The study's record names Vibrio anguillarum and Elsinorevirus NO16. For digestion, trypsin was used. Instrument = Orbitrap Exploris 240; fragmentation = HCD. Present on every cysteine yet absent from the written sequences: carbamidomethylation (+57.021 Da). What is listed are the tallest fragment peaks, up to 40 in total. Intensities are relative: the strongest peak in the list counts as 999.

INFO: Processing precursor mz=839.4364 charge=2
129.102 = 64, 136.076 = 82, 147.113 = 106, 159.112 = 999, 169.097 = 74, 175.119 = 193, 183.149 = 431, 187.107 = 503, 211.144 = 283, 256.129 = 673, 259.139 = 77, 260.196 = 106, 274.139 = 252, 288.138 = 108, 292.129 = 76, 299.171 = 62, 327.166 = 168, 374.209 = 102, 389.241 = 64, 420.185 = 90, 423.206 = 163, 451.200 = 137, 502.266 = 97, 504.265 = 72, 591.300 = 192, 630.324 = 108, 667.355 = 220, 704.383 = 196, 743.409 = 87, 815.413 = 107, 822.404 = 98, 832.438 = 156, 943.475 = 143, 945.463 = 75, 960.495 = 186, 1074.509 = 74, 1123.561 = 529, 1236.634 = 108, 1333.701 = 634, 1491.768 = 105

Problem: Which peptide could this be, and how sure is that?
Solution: {"SVSAPIYQQLSDELK": "very high"}

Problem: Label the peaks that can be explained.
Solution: 159.112: a2; 256.129: b3-H2O; 1333.701: y11; 1123.561: y9; 187.107: b2; 183.149: int(PI-CO); 211.144: int(PI); 274.139: b3; 667.355: y11++; 704.383: y6; 591.300: y5; 960.495: y8; 327.166: b4-H2O; 832.438: y7; 943.475: y8-NH3; 1236.634: y10; 630.324: int(PIYQQ); 815.413: y7-NH3; 147.113: y1; 260.196: y2; 1491.768: y13; 374.209: int(PIY); 502.266: int(PIYQ); 420.185: int(YQQ); 743.409: int(PIYQQL); 136.076: Imm-Y; 292.129: int(YQ); 169.097: b2-H2O; 504.265: y4; 129.102: y1-H2O; 389.241: y3

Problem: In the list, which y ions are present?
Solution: y1, y2, y3, y4, y5, y6, y7, y8, y9, y10, y11 and y13.